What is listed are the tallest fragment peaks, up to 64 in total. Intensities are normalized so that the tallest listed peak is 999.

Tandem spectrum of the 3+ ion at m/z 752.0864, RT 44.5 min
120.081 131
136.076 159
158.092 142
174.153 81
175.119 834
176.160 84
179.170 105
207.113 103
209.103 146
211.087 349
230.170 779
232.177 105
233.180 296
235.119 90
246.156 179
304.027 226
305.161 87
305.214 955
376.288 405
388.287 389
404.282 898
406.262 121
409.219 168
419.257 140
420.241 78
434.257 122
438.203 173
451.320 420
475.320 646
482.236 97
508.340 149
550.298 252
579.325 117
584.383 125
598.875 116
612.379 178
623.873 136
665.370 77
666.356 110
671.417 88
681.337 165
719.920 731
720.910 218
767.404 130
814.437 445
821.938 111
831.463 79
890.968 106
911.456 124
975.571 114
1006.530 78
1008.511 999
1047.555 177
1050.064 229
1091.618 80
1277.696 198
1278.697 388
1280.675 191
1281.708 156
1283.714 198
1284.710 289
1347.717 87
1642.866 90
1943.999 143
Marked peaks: 1008.51 [y10]; 305.21 [intact tag]; 404.28 [b1]; 175.12 [y1]; 475.32 [b2]; 814.44 [b5]; 376.29 [a1]; 720.91 [y11++]; 612.38 [b3]; 409.22 [y3]; 158.09 [y1-NH3]; 623.87 [b6++]; 120.08 [immonium F]; 767.40 [y7]; 584.38 [a3]; 911.46 [y9]; 579.33 [y5]; 821.94 [y13++]; 666.36 [y6]; 1642.87 [y13]; 305.16 [y2-NH3]
Best candidate: [+304.2071]-VAHSDK[+304.2071]PGSTSAVSFR, probability 99%
Formula: C86[13C]14H162N24[15N]4O30; Explained intensity: 46%; Neutral mass: 2253.237 Da; Stretches of unproven order: S4-D5, G8-S9, A12-V13, S14-F15

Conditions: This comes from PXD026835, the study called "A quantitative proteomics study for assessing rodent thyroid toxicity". The biological material was derived from Rattus norvegicus. Sample conditions: strain: Wistar (RjHan:WI), male; material: liver; fraction: 2. Proteolysis was carried out with trypsin. Fragmentation by HCD; spectra measured on Q Exactive HF.